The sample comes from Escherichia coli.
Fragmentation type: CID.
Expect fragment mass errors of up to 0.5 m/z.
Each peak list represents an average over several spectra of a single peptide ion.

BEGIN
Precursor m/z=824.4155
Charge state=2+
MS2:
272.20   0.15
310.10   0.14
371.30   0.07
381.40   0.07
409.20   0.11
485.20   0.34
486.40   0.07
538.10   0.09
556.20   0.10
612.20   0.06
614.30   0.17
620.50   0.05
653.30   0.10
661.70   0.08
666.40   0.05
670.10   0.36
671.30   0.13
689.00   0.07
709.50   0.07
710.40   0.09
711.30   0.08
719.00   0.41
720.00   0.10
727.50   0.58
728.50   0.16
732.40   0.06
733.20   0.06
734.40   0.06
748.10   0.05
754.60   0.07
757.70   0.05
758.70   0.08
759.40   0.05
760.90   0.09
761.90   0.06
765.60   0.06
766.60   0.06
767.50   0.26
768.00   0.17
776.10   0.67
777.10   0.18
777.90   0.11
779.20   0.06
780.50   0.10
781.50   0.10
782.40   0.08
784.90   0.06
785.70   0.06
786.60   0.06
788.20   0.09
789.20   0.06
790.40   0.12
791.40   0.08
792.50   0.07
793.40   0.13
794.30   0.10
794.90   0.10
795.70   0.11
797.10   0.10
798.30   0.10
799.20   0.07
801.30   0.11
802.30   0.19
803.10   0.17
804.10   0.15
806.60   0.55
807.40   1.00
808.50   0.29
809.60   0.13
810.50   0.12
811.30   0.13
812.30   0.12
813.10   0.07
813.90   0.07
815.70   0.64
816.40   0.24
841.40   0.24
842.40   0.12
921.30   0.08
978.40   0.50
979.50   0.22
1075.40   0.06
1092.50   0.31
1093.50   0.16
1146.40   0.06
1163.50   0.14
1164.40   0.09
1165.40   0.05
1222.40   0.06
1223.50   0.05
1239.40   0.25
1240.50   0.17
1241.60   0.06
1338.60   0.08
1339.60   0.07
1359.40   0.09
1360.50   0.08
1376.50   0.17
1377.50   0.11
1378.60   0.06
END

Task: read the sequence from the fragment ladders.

With m/z 824.4155 and charge 2+, the precursor has a neutral mass of 1646.816 Da.

y series, read from the C-terminus, starting from water plus a proton (19.018):
y2 272.20: +253.18 = possibly P + R (order not shown)
y3 371.30: +99.10 = V
y4 485.20: +113.90 = N
y5 614.30: +129.10 = E
y7 841.40: +227.10 = possibly A + R, or K/Q + V, or L/I + N (order not shown)
y8 978.40: +137.00 = H
y9 1092.50: +114.10 = N
y10 1239.40: +146.90 = F
y11 1338.60: +99.20 = V
MH+ minus the last y ion: 309.22 = a stretch of undetermined residues

b series read N-terminus first; origin at a proton (1.007):
b(n) 310.10: +309.09 = a stretch of undetermined residues
b(n) 409.20: +99.10 = V
b(n) 556.20: +147.00 = F
b(n) 807.40: +251.20 = possibly H + N (order not shown)
b(n) 921.30: +113.90 = N
b(n) 1163.50: +242.20 = possibly E + L/I, or K/Q + N (order not shown)
b(n) 1376.50: +213.00 = possibly G + R, or N + V (order not shown)
(MH+ - H2O) less the final b ion: 253.31 = possibly P + R (order not shown)

Joining the ladders at b 921.30 and y 614.30: 113.23 = L/I

Putting the steps together: <309.09>VFNHNLENV<253.18>. This is not a full sequence. Each L may be isoleucine.

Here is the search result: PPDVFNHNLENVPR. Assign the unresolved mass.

Gap 309.09 -> PPD (309.132)
Gap 253.18 -> PR (253.154)
Its calculated mass is 1646.817 Da, and the precursor gives 1646.816.

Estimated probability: 99%
Assigned peaks:
272.20 y2
310.10 b3
371.30 y3
409.20 b4
485.20 y4
486.40 y4 M+1
556.20 b5
614.30 y5
620.50 y10 2+
653.30 b6-NH3
670.10 b6 or y11 2+
710.40 y6-NH3
727.50 y6 or y12 2+
776.10 y13 2+
790.40 b7-NH3
791.40 b7-NH3 M+1
807.40 b7
808.50 b7 M+1
815.70 parent-H2O 2+
841.40 y7
842.40 y7 M+1
921.30 b8
978.40 y8
979.50 y8 M+1
1075.40 y9-NH3
1092.50 y9
1093.50 y9 M+1
1146.40 b10-NH3
1163.50 b10
1164.40 b10 M+1
1239.40 y10
1240.50 y10 M+1
1338.60 y11
1339.60 y11 M+1
1376.50 b12
1377.50 b12 M+1